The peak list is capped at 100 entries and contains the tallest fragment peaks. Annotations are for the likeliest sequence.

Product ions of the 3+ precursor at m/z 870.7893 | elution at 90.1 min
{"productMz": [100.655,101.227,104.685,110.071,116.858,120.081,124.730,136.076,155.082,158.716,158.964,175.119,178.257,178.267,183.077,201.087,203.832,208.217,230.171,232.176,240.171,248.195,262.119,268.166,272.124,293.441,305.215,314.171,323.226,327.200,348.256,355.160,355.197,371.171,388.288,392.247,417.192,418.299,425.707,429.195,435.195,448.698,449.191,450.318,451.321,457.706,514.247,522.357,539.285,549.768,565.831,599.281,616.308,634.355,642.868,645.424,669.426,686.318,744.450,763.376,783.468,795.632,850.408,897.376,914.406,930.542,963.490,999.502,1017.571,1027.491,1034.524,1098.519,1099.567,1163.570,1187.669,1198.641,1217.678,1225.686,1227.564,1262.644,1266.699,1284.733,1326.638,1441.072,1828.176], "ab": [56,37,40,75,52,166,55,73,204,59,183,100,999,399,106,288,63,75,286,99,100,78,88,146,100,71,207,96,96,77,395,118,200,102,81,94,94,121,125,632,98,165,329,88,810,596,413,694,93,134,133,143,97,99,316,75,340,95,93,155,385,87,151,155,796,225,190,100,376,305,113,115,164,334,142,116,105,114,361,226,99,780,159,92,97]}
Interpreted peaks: 451.321 [y(1) +K(tmtpro)]; 522.357 [y(2) +A]; 669.426 [y(3) +F]; 783.468 [y(4) +N]; 930.542 [y(5) +F]; 1017.571 [y(6) +S]; 565.831 [y(7)++ +L]; 1187.669 [y(8) +G]; 1284.733 [y(9) +P]; 642.868 [y(9)++]; 392.247 [b(1) +(tmtpro)-S]; 539.285 [b(2) +M(ox)]; 686.318 [b(3) +M(ox)]; 914.406 [b(6) +NGG]; 1027.491 [b(7) +L]; 1098.519 [b(8) +A]; 1227.564 [b(9) +E]; 1326.638 [b(10) +V]; 634.355 [y(9)-NH3++]; 850.408 [b(6)-CH4SO]; 897.376 [b(6)-NH3]; 963.490 [b(7)-CH4SO]; 1034.524 [b(8)-CH4SO]; 1163.570 [b(9)-CH4SO]; 1262.644 [b(10)-CH4SO]; 268.166 [PGL internal]; 314.171 [LAE internal]; 355.197 [PGLS internal]; 616.308 [PGLSFN internal]; 120.081 [imm(F)]; 305.215 [cleaved tag]
Assignment: (tmtpro)-SM(ox)M(ox)NGGLAEVPGLSFNFAK(tmtpro)
P(correct): 99%
Not ruled out: n/a
PTMs: a TMTpro tag on the N-terminus, oxidation on M2, oxidation on M3 and a TMTpro tag on K19; Mass error: -0.7 ppm; Matched intensity: 49%; Backbone bonds with an ion: 16 of 18; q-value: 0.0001; Protein match: Peroxisomal multifunctional enzyme type 2 (Hsd17b4, P51660); Taxon: Mus musculus; Measured neutral mass: 2609.346 Da; Stretches of unproven order: N4-G6

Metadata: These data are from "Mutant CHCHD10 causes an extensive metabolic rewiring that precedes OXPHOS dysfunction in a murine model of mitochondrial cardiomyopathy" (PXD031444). The sample material stems from Mus musculus. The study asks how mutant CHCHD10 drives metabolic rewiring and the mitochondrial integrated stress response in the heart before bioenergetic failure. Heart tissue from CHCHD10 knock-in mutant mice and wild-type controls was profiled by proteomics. Experimental condition: material: heart. The proteins underwent trypsin digestion. Note that the data were acquired on Orbitrap Fusion Lumos with HCD fragmentation.